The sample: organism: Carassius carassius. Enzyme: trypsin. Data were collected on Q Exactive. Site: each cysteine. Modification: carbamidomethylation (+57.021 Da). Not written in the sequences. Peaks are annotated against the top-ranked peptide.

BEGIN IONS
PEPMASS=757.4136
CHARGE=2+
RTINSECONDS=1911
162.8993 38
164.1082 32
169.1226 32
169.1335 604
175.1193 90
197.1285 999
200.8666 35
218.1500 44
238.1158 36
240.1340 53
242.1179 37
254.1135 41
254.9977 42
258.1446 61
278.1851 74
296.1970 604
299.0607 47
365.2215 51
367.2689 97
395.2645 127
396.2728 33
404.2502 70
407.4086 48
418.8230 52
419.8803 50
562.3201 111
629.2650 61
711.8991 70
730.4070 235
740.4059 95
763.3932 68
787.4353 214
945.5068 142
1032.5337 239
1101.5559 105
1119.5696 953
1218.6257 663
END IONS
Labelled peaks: y(4) 404.25; y(6) 562.32; y(8) 730.41; y(9) 787.44; y(11) 945.51; y(12) 1032.53; y(13) 1119.57; y(14) 1218.63; b(2) 197.13; b(3) 296.20; b(4) 395.26; y(13)-H2O 1101.56; b(3)-H2O 278.19; a(2) 169.13; a(4) 367.27; internal TGV-H2O 240.13; internal TGV 258.14
Possible identities:
- VPVVSSGTGPAGTTGVK (very high)
Chemical formula: C65H112N18O23
Mass error: -1.4 ppm
Cleavages seen: 9 of 16
Order not fixed by the main ion series: V1-P2, G7-T8, P10-A11, G12-T13, T14-K17